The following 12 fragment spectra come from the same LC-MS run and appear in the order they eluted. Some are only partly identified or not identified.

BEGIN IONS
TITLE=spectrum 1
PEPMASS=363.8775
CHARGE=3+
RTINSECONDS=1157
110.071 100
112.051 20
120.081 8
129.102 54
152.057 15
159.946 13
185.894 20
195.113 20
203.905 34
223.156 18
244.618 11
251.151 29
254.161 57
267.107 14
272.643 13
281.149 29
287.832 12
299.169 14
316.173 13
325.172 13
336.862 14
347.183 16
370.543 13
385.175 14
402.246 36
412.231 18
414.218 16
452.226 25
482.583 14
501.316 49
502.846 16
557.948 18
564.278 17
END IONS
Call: no confident match

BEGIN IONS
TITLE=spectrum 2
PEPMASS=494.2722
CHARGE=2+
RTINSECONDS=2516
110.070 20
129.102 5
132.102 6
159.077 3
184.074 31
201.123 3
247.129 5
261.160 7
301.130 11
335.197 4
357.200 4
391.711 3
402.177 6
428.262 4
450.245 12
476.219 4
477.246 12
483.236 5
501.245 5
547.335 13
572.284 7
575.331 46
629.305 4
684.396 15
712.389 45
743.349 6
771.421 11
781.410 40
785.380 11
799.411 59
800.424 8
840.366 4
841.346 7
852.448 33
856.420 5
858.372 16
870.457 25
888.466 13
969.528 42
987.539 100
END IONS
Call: RSIAFHSAV
Certainty: fairly high, 95%
Chemical formula: C44H70N14O12
Mass error: +0.1 ppm
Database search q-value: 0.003
Peak labels: b4 = 428.262, b5 = 575.331, b6 = 712.389, b8 = 870.457, b7-H2O = 781.410, b8-H2O = 852.448, a5 = 547.335, a6 = 684.396, parent = 987.539, internal SA = 159.077, internal SI = 201.123, H immonium = 110.070
Likely interfering peptide: YHTVAGNDI (2+), giving y1 = 132.102, y2 = 247.129, b2 = 301.130, b3 = 402.177, b4 = 501.245, b5 = 572.284, b6 = 629.305, b7 = 743.349, b8 = 858.372

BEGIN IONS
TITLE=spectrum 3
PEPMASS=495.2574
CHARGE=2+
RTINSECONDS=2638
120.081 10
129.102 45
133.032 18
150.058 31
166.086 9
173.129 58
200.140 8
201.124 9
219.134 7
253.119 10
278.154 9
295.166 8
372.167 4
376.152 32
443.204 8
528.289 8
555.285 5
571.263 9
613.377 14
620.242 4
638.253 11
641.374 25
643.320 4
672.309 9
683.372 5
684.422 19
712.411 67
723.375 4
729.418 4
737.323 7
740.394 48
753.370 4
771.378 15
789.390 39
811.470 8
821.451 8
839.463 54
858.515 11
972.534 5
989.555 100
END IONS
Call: TVFSHAQTV
Certainty: medium, 80%
Peak labels: y2 = 219.134, y5 = 555.285, y7 = 789.390, b2 = 201.124, b6 = 643.320, b7 = 771.378, b7-H2O = 753.370, a2 = 173.129, internal FSH = 372.167, internal FSHA = 443.204, F immonium = 120.081

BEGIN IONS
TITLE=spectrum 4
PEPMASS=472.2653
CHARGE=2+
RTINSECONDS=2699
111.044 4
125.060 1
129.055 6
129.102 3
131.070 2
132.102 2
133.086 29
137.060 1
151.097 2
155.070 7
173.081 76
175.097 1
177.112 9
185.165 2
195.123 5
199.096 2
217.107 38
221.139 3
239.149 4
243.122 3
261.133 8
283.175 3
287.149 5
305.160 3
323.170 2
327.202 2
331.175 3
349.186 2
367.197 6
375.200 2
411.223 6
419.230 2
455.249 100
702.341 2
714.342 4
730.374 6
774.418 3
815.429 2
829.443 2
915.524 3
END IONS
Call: unidentified

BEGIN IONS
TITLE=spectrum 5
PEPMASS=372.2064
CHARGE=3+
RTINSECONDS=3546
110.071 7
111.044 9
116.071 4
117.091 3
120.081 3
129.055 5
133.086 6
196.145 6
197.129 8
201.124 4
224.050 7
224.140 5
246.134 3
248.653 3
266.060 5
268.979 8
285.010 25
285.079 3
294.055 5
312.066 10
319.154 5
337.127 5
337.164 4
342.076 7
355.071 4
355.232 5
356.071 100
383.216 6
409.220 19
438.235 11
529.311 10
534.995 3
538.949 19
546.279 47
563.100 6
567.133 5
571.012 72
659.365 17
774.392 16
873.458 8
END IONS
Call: unknown

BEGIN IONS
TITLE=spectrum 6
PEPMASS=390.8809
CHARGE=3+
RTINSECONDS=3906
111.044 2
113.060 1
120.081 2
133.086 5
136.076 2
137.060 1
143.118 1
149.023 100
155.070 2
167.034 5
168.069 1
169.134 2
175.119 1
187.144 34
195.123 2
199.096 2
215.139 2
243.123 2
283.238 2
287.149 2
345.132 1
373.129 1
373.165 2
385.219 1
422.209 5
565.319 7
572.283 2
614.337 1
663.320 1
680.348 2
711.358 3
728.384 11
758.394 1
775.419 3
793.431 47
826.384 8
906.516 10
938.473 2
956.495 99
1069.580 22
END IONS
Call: TIIDRSFRY
Certainty: high, 98%
Chemical formula: C53H83N15O15
Mass error: +1.3 ppm
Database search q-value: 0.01
Peak labels: y4 = 572.283, y5 = 728.384, y6^2 = 422.209, y7 = 956.495, y8 = 1069.580, b2 = 215.139, y5-NH3 = 711.358, y6-NH3 = 826.384, a2 = 187.144, internal IDR = 385.219, F immonium = 120.081, Y immonium = 136.076

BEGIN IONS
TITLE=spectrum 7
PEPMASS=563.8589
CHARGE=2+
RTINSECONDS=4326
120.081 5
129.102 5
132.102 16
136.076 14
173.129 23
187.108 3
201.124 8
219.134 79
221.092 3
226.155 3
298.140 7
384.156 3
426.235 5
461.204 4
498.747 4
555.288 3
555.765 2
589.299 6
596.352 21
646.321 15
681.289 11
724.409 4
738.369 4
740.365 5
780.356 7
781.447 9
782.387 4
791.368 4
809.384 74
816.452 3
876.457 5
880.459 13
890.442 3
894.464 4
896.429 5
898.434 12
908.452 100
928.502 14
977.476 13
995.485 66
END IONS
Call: unknown
Several fragments fit a peptide of similar m/z: KPAEYGYVSL (2+), giving y1 = 132.102, y2 = 219.134, b2 = 226.155, b4 = 426.235, b5 = 589.299, b6 = 646.321, b7 = 809.384, b8 = 908.452, b9 = 995.485

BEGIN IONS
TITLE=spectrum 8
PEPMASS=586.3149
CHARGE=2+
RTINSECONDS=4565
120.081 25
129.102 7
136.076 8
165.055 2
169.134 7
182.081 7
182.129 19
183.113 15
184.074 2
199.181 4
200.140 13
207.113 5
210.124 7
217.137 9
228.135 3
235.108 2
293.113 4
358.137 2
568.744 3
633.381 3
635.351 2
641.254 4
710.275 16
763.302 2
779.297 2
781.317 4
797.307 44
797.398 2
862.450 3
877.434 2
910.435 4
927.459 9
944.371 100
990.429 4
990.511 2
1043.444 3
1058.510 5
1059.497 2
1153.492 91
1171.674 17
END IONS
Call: unassigned

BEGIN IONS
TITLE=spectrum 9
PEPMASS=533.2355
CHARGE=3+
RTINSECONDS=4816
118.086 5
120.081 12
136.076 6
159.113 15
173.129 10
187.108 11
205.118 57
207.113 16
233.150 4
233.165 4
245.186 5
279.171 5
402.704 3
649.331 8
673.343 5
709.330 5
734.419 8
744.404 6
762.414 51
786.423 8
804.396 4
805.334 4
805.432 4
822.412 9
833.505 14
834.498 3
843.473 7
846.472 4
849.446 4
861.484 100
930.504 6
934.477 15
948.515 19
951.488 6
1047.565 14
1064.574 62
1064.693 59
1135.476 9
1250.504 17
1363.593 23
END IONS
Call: no confident match

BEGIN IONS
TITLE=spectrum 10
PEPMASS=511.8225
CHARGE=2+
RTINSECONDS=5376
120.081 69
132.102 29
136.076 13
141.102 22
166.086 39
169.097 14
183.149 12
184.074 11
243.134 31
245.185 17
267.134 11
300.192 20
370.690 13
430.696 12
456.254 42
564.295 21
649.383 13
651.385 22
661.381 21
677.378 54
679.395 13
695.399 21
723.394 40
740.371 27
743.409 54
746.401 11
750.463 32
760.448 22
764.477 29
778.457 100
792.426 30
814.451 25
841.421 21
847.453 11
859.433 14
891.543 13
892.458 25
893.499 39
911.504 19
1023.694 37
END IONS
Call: unassigned

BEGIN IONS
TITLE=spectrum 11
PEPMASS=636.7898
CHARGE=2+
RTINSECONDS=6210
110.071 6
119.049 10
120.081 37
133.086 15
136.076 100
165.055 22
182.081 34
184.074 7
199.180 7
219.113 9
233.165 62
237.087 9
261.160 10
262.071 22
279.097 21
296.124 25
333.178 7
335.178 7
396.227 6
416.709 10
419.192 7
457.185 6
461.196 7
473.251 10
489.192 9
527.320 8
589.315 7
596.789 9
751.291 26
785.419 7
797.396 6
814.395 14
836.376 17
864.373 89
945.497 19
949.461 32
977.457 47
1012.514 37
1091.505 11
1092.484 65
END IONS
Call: YMGHFDLLNY
Certainty: fairly high, 95%
Chemical formula: C60H81N13O16S
Mass error: +0.4 ppm
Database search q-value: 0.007
Peak labels: y1 = 182.081, y2 = 296.124, b4 = 489.192, b6 = 751.291, b7 = 864.373, b8 = 977.457, b9 = 1091.505, y2-NH3 = 279.097, y9-NH3 = 1092.484, a4 = 461.196, a7 = 836.376, a8 = 949.461, internal GHFD = 457.185, H immonium = 110.071, F immonium = 120.081, Y immonium = 136.076

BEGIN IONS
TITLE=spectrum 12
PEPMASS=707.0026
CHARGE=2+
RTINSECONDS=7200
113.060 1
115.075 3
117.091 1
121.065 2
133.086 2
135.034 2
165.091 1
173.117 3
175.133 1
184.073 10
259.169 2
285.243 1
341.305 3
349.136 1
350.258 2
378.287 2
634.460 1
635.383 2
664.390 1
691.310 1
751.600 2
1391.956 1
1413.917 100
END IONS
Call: unidentified

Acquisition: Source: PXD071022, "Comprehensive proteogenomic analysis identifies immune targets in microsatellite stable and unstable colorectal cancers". Origin (species): Homo sapiens. Measurement was carried out with no protease digestion. For these measurements the instrument was Orbitrap Ascend.